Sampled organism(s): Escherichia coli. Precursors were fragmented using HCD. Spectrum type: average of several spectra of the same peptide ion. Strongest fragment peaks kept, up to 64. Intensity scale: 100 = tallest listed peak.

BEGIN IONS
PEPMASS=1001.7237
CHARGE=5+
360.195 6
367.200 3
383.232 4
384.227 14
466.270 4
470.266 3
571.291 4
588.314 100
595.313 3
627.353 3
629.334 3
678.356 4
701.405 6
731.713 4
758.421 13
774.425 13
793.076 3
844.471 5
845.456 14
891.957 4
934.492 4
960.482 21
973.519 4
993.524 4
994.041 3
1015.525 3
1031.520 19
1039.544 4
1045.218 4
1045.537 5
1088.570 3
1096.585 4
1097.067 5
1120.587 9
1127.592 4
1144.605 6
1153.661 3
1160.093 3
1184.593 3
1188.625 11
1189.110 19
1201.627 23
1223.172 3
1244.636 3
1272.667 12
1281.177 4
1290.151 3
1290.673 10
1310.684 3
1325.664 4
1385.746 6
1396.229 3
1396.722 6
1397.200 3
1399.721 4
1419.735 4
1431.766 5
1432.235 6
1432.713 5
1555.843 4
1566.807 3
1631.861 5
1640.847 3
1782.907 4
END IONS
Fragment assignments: b4-NH3 at 367.200; int PVSV at 383.232; b4 at 384.227; b5-NH3 at 466.270; y5-NH3 at 571.291; y5 at 588.314; b6-NH3 at 629.334; y6 at 701.405; y7 at 758.421; y8 at 845.456; y9 at 960.482; y10 at 1031.520; b10-H2O at 1088.570; y11 at 1144.605; y12-NH3 at 1184.593; y12 at 1201.627; y13 at 1272.667; y14 at 1385.746; y16 at 1555.843; b30²⁺ at 1566.807
Interpretation: NGVLVYFQGQFIHYPAKPVSVVDTTGAGDAFVAGLLAGLADSGIPTNTR [very likely, 90%]
Mods: none
Elemental formula: C228H351N59O68
Explained intensity: 55%
Backbone bonds with an ion: 13 of 48